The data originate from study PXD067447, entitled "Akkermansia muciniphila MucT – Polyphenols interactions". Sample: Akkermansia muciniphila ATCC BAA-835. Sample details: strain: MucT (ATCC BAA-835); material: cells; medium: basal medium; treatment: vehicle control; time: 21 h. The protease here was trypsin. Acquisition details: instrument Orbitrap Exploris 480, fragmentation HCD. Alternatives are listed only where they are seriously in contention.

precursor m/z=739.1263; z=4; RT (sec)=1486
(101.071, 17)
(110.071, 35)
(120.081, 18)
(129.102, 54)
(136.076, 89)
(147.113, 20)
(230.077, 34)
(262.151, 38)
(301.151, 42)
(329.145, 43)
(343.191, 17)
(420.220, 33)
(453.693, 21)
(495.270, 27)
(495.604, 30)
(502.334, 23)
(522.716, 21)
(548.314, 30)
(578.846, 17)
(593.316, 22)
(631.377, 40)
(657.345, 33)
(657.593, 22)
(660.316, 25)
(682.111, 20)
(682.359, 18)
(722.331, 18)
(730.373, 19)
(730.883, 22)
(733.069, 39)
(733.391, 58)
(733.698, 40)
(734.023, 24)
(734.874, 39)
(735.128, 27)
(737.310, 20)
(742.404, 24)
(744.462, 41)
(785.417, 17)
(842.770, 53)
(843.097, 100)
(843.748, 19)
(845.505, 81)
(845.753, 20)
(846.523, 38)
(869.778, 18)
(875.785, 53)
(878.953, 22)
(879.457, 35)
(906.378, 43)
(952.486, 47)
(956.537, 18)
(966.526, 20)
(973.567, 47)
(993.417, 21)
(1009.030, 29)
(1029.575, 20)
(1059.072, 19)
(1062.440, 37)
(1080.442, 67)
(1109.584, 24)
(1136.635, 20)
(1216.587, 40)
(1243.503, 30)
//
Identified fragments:
262.151	y2
420.220	y4
548.314	y5
343.191	y6(2+)
742.404	y13(2+)
495.270	y13(3+)
878.953	y16(2+)
952.486	y17(2+)
1009.030	y18(2+)
785.417	y21(3+)
842.770	y23(3+)
875.785	y24(3+)
230.077	b3
329.145	b4
733.391	y13-H2O(2+)
301.151	a4
734.874	prec-NH3(4+)
110.071	H immonium
120.081	F immonium
495.604	y13(3+) isotope
735.128	prec-NH3(4+) isotope
843.097	y23(3+) isotope
879.457	y16(2+) isotope
Top hit: GGDVVGDHTVIFASDGERLELTHKASSR
ID confidence: 90%
PTMs: none | Elemental formula: C125H201N39O44 | Error: +2.4 ppm | Explained intensity: 41% | Protein's organism: Akkermansia muciniphila | Observed mass: 2952.476 Da | Order taken from the database: G1-D3, G6-D7, H8-V10, A13-D15, G16-T22, A25-S26, S27-R28